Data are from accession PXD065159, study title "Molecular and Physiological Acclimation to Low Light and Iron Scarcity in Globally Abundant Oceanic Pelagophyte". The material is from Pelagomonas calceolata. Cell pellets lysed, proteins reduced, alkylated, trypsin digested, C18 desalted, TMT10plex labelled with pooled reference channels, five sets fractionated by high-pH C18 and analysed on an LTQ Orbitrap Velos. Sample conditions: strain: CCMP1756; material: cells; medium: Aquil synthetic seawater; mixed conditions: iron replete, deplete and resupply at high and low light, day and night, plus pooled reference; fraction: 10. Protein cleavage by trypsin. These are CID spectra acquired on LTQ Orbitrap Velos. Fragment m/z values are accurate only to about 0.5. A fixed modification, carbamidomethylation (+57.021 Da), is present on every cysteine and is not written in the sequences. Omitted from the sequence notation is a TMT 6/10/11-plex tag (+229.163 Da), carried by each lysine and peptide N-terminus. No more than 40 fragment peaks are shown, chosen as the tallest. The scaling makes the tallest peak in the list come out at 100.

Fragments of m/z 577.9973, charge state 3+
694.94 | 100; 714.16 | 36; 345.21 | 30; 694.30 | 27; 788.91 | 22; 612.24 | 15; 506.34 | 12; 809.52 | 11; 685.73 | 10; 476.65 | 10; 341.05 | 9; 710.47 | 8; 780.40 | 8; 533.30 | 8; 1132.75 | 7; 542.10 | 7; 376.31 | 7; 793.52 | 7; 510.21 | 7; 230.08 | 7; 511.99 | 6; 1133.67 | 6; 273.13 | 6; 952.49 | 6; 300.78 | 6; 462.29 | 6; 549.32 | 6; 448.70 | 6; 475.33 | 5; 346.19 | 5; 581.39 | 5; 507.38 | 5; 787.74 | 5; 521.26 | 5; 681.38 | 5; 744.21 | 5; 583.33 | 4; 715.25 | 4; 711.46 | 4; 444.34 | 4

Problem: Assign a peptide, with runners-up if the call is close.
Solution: DVRPLLVEAFGMR
Match confidence: 99%

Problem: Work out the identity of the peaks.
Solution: y5 (581.39) | y6 (710.47) | y7 (809.52) | y10 (1132.75) | y12++ (694.30) | b1 (345.21) | b2 (444.34) | b3++ (300.78) | b7++ (511.99) | b9++ (612.24) | b11++ (714.16) | b5-NH3 (793.52) | b10++ or y12-H2O++ (685.73) | y6 isotope (711.46) | y10 isotope (1133.67)

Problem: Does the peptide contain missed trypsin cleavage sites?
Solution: The peptide contains none.

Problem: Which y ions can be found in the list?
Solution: y5, y6, y7, y10 and y12.

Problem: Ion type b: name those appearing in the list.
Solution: b1, b2, b3, b7, b9 and b11.

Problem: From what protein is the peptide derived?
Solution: FCP1 homology domain-containing protein (PCAL00307_LOCUS13151, A0A7S3ZY82), residues 372 to 384 (shared; other genes: 1).